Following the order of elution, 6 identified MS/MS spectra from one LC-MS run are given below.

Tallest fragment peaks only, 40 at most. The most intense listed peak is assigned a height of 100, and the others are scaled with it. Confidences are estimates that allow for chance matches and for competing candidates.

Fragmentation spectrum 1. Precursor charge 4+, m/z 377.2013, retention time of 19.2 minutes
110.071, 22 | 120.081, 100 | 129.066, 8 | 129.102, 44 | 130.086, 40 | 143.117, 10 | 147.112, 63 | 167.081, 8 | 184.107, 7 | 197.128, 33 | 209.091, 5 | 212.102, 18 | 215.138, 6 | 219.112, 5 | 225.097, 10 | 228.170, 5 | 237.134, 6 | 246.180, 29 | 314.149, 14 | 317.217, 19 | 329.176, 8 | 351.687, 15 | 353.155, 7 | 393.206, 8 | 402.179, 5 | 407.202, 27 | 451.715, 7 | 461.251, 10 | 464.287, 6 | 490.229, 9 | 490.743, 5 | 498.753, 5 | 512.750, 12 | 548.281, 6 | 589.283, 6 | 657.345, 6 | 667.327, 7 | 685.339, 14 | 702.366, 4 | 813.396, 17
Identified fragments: 147.112 is y(1) +K; 246.180 is y(2) +V; 317.217 is y(3) +A; 464.287 is y(4) +F; 129.102 is y(1)-H2O; 130.086 is y(1)-NH3; 228.170 is y(2)-H2O; 461.251 is b(4)-H2O; 548.281 is b(5)-H2O; 685.339 is b(6)-H2O; 813.396 is b(7)-H2O; 407.202 is b(7)-H2O 2+; 512.750 is b(9)-H2O 2+; 215.138 is a(2); 184.107 is internal PN-CO; 212.102 is internal PN; 219.112 is internal FA; 225.097 is internal HS; 237.134 is internal VH; 353.155 is internal SHQ; 110.071 is imm(H); 120.081 is imm(F)
Candidate sequences:
1. EIVHSHQPNFAVK: 90%
Chemical formula: C68H104N20O19
Precursor mass error: -1.7 ppm
Protein's organism: Phaeodactylum tricornutum
Neutral mass: 1504.776 Da

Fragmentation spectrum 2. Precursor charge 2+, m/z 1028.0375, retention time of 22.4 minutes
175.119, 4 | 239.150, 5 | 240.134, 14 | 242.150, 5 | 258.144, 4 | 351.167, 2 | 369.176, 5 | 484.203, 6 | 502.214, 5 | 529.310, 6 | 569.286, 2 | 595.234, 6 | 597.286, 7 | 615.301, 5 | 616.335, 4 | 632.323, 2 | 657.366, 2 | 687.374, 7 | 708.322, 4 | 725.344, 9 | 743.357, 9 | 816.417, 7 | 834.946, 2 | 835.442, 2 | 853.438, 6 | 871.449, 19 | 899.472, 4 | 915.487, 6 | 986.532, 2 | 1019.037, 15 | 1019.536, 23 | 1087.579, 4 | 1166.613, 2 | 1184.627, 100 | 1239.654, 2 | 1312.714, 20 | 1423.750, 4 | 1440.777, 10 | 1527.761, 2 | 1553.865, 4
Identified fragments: 175.119 is y(1) +R; 529.310 is y(5); 616.335 is y(6) +S; 687.374 is y(7) +A; 816.417 is y(8) +E; 915.487 is y(9) +V; 986.532 is y(10) +A; 1087.579 is y(11) +T; 1184.627 is y(12) +P; 1312.714 is y(13) +K; 1440.777 is y(14) +Q; 1553.865 is y(15) +L; 834.946 is y(16) 2+ +D; 899.472 is y(17) 2+ +E; 258.144 is b(2) +EK; 502.214 is b(4) +ED; 615.301 is b(5) +L; 743.357 is b(6) +Q; 871.449 is b(7) +K; 1239.654 is b(11); 1166.613 is y(12)-H2O; 1423.750 is y(14)-NH3; 240.134 is b(2)-H2O; 369.176 is b(3)-H2O; 484.203 is b(4)-H2O; 597.286 is b(5)-H2O; 725.344 is b(6)-H2O; 853.438 is b(7)-H2O; 1019.037 is p-H2O 2+; 1019.536 is p-NH3 2+; 242.150 is internal LQ; 835.442 is y(16) 2+ M+1
Candidate sequences:
1. EKEDLQKPTAVEASPVASR: 99%
Chemical formula: C87H147N25O32
Precursor mass error: -1.9 ppm
Protein's organism: Phaeodactylum tricornutum
Neutral mass: 2054.060 Da

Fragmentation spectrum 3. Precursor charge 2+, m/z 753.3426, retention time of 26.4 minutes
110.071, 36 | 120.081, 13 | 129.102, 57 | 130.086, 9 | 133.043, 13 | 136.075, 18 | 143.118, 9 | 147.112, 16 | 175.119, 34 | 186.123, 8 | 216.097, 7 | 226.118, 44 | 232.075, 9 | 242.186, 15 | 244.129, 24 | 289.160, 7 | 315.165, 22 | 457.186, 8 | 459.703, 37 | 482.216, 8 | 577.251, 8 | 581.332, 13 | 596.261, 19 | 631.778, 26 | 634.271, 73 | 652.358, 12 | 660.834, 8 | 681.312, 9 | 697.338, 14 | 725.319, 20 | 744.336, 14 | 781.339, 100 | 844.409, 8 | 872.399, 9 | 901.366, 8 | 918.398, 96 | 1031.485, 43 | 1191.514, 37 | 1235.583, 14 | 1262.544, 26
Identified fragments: 175.119 is y(1) +R; 289.160 is y(2) +N; 577.251 is y(4) +C[Carbamidomethyl]Q; 634.271 is y(5) +G; 781.339 is y(6) +F; 918.398 is y(7) +H; 459.703 is y(7) 2+; 1031.485 is y(8) +L; 1191.514 is y(9) +C[Carbamidomethyl]; 596.261 is y(9) 2+; 1262.544 is y(10) +A; 631.778 is y(10) 2+; 681.312 is y(11) 2+ +V; 244.129 is b(3) +GSV; 315.165 is b(4) +A; 872.399 is b(8); 901.366 is y(7)-NH3; 226.118 is b(3)-H2O; 457.186 is b(5)-H2O; 844.409 is a(8); 744.336 is p-H2O 2+; 232.075 is internal AC[Carbamidomethyl]; 482.216 is internal AC[Carbamidomethyl]LH; 110.071 is imm(H); 120.081 is imm(F); 133.043 is imm(C(cam))
Candidate sequences:
1. GSVAC[Carbamidomethyl]LHFGC[Carbamidomethyl]QNR: 99%
Chemical formula: C61H96N22O19S2
Precursor mass error: +2.9 ppm
Protein's organism: Phaeodactylum tricornutum
Neutral mass: 1504.671 Da

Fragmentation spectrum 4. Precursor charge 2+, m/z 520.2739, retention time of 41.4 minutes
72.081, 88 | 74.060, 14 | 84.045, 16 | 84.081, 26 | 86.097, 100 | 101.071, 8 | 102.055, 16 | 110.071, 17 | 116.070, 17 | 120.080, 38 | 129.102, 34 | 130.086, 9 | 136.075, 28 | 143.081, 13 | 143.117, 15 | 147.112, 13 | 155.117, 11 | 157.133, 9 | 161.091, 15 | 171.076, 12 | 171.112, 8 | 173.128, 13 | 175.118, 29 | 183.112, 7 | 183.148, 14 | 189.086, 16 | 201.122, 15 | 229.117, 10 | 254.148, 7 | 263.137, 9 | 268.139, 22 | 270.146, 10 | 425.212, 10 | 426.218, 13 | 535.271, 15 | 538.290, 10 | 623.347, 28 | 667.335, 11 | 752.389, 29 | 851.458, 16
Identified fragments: 175.118 is y(1) +R; 623.347 is y(5); 752.389 is y(6) +E; 851.458 is y(7) +V; 189.086 is b(2) +ST; 171.076 is b(2)-H2O; 270.146 is b(3)-H2O; 161.091 is a(2); 173.128 is internal TV-CO; 183.112 is internal TV-H2O; 201.122 is internal TV; 229.117 is internal VE; 72.081 is imm(V); 74.060 is imm(T); 84.045 is imm(E-H2O); 86.097 is imm(L/I); 102.055 is imm(E); 120.080 is imm(F)
Candidate sequences:
1. STVESIFTR: 99%
Chemical formula: C45H74N12O16
Precursor mass error: -1.3 ppm
Protein's organism: Phaeodactylum tricornutum
Neutral mass: 1038.533 Da

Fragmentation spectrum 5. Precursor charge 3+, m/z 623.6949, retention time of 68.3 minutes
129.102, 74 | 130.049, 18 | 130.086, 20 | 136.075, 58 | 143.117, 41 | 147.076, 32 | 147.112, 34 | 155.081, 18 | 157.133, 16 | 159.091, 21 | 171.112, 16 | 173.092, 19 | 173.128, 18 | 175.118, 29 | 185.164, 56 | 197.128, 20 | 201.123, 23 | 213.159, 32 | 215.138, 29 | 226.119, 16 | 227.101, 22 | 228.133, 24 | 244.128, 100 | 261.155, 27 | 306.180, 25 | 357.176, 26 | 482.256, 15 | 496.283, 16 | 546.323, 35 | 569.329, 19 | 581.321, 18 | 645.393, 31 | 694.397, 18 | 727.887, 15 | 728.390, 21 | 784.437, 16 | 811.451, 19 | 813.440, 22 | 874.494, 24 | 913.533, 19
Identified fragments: 147.112 is y(1) +K; 261.155 is y(2) +N; 546.323 is y(5) +TAL; 645.393 is y(6) +V; 874.494 is y(8) +TQ; 213.159 is b(2) +IV; 569.329 is b(5) +LNE; 811.451 is b(7) +IE; 129.102 is y(1)-H2O; 130.086 is y(1)-NH3; 244.128 is y(2)-NH3; 185.164 is a(2); 357.176 is internal LNE
Candidate sequences:
1. IVLNEIELATQVTALNK: 99%
Chemical formula: C83H145N21O27
Precursor mass error: +0.5 ppm
Protein's organism: Phaeodactylum tricornutum
Neutral mass: 1868.063 Da

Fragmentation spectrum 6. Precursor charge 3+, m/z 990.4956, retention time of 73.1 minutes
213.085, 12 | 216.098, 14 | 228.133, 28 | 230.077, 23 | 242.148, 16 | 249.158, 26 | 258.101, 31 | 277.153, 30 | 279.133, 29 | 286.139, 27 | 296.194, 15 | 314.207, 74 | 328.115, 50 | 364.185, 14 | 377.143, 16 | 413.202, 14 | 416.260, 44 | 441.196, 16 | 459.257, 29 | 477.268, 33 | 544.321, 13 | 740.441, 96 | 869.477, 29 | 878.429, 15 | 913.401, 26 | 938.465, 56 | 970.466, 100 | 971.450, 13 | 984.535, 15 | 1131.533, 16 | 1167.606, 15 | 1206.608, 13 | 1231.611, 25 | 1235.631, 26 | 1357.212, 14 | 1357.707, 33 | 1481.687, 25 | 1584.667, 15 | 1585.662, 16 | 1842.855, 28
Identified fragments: 416.260 is y(4); 544.321 is y(5) +Q; 740.441 is y(7) +PV; 869.477 is y(8) +E; 1231.611 is y(11) +TNM[Oxidation]; 1481.687 is y(13) +SY; 1842.855 is y(16) +PTY; 970.466 is y(17) 2+ +P; 314.207 is b(3) +SIL; 477.268 is b(4) +Y; 1167.606 is y(11)-CH4SO; 938.465 is y(17)-CH4SO 2+; 296.194 is b(3)-H2O; 459.257 is b(4)-H2O; 213.085 is internal PD; 216.098 is internal TN; 228.133 is internal VQ; 242.148 is internal GAL; 249.158 is internal LY-CO; 277.153 is internal LY; 328.115 is internal PDD; 441.196 is internal LPDD
Candidate sequences:
1. SILYLPDDLPPTYSYTNM[Oxidation]EPVQGALR: 90%
Chemical formula: C134H205N31O43S
Precursor mass error: +4.1 ppm
Protein's organism: Phaeodactylum tricornutum
Neutral mass: 2968.465 Da

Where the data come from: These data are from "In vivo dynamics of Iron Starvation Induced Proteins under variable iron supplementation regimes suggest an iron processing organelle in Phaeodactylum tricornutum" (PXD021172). This sample is of Phaeodactylum tricornutum origin. Conditions of this sample: material: cells. Protease for the digest: trypsin. The instrument in this experiment was Q Exactive Plus.